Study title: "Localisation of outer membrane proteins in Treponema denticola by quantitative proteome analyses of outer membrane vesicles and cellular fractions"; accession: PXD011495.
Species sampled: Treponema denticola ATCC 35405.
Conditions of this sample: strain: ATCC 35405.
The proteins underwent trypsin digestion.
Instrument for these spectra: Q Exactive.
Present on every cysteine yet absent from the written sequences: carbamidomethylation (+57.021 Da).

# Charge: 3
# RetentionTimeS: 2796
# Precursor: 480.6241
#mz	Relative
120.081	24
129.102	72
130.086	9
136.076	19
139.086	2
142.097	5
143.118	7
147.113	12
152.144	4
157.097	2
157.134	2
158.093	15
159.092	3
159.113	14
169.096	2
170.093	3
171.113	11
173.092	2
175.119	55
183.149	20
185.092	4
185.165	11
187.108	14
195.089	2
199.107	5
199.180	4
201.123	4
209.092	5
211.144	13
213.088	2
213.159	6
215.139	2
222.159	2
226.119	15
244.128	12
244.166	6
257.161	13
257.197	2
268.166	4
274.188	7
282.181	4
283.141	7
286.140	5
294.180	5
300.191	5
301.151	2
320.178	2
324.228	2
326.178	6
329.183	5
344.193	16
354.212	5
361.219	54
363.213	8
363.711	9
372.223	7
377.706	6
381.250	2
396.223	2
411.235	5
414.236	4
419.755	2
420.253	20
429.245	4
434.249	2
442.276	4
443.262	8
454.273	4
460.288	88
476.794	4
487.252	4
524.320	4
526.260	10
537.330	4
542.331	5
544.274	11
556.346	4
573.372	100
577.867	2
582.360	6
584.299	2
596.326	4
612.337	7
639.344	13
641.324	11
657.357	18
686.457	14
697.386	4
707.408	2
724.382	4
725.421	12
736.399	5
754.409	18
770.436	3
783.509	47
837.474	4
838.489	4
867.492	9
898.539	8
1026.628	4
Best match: LGDKKDPLLVSVR
Estimated probability: 0.99
Mods: none | Chemical formula: C64H114N18O19 | Theoretical neutral mass: 1438.8508 Da | Precursor error: -0.2 ppm | Matched intensity: 65% | Backbone bonds with an ion: 11 of 12 | Source protein: Pyruvate, phosphate dikinase (ppdK, Q73MK7) | Precursor neutral mass: 1438.850 Da | Order taken from the database: L1-G2
Fragment assignments: 175.119 -> y1 +R | 274.188 -> y2 +V | 361.219 -> y3 +S | 460.288 -> y4 +V | 573.372 -> y5 +L | 686.457 -> y6 +L | 783.509 -> y7 +P | 898.539 -> y8 +D | 1026.628 -> y9 +K | 577.867 -> y10²⁺ +K | 171.113 -> b2 +LG | 286.140 -> b3 +D | 414.236 -> b4 +K | 542.331 -> b5 +K | 657.357 -> b6 +D | 329.183 -> b6²⁺ | 754.409 -> b7 +P | 377.706 -> b7²⁺ | 867.492 -> b8 +L | 434.249 -> b8²⁺ | 158.093 -> y1-NH3 | 257.161 -> y2-NH3 | 344.193 -> y3-NH3 | 442.276 -> y4-H2O | 443.262 -> y4-NH3 | 556.346 -> y5-NH3 | 396.223 -> b4-H2O | 199.107 -> b4-NH3²⁺ | 524.320 -> b5-H2O | 639.344 -> b6-H2O | 320.178 -> b6-H2O²⁺ | 736.399 -> b7-H2O | 143.118 -> a2 | 159.113 -> internal-VS-CO | 169.096 -> internal-VS-H2O | 183.149 -> internal-PL-CO | 185.092 -> internal-DP-CO | 185.165 -> internal-LV-CO | 187.108 -> internal-VS | 211.144 -> internal-PL | 213.088 -> internal-DP | 213.159 -> internal-LV | 244.128 -> internal-DK | 257.197 -> internal-KK | 282.181 -> internal-LVS-H2O | 300.191 -> internal-LVS | 301.151 -> internal-GDK | 324.228 -> internal-PLL | 372.223 -> internal-DKK | 429.245 -> internal-GDKK | 487.252 -> internal-DKKD